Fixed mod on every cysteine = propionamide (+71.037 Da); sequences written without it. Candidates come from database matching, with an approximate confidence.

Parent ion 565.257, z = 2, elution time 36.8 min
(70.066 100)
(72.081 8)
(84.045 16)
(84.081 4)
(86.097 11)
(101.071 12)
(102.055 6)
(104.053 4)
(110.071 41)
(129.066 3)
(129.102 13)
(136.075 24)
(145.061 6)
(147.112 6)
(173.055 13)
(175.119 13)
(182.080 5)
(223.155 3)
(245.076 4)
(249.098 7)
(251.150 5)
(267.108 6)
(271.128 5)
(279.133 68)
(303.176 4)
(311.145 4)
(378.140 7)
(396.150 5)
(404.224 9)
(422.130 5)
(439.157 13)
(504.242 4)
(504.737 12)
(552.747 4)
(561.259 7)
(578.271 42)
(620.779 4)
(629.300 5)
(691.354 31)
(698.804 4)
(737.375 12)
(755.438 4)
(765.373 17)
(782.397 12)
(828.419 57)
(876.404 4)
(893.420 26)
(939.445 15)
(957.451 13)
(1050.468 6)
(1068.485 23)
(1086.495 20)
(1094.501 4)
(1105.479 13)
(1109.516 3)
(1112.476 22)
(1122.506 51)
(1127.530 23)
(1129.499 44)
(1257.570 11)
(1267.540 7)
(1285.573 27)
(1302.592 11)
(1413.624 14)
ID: [Carbamyl]-EEHLCTQR
Confidence: 90%
Formula: C44H72N16O17S
Monoisotopic mass: 1128.4982 Da
Bonds covered: 7 of 7
Protein: Isoform 2 of Tropomyosin alpha-3 chain (TPM3, P06753-2)
Residues whose order the peaks leave open: none
Peak assignments:
84.05  imm(E-H2O)
86.10  imm(L/I)
101.07  imm(Q)
102.06  imm(E)
110.07  imm(H)
145.06  a1
173.06  b1
175.12  y1
303.18  y2
404.22  y3
439.16  b3
578.27  y4
691.35  y5
828.42  y6
939.45  y7-H2O
957.45  y7
1129.50  precursor

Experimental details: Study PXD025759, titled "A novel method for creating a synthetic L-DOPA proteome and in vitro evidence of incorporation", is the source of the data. Organism(s): Homo sapiens. Recorded for this sample: strain: SH-SY5Y; material: cell lysate tryptic digest (pooled, untreated cells); treatment: none (unconverted control digest); dose: none. The proteins had been digested by trypsin. Acquisition instrument: Q Exactive.